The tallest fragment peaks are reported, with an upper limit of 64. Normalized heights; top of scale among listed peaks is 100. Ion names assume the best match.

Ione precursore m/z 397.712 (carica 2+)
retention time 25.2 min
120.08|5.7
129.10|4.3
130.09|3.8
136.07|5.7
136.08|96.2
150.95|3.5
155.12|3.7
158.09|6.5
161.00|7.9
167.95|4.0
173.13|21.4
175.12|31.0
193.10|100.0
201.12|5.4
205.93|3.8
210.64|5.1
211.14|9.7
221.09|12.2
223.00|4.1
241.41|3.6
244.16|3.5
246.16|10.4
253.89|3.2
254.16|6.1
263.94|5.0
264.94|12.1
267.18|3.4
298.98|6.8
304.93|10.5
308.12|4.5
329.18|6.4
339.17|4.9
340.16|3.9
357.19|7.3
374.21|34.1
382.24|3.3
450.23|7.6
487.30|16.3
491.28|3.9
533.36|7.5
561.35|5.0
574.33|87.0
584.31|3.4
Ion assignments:
175.12 y(1) +R
246.16 y(2) +A
374.21 y(3) +Q
487.30 y(4) +I
574.33 y(5) +S
221.09 b(2) +GY
308.12 b(3) +S
158.09 y(1)-NH3
357.19 y(3)-NH3
193.10 a(2)
173.13 int(SI-CO)
201.12 int(SI)
329.18 int(SIQ)
136.08 immonium Y
Hits:
#1 GYSIQAR - 0.75
#2 GYSLQAR - 0.25
Leucine and isoleucine cannot be told apart here.

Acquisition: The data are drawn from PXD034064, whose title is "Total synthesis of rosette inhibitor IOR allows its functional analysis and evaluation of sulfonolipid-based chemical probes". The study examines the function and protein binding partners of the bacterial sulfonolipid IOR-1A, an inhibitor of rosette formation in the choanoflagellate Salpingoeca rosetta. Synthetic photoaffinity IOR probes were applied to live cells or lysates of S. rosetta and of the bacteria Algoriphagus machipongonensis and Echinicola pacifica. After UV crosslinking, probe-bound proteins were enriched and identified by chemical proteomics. Proteolytic enzyme: trypsin.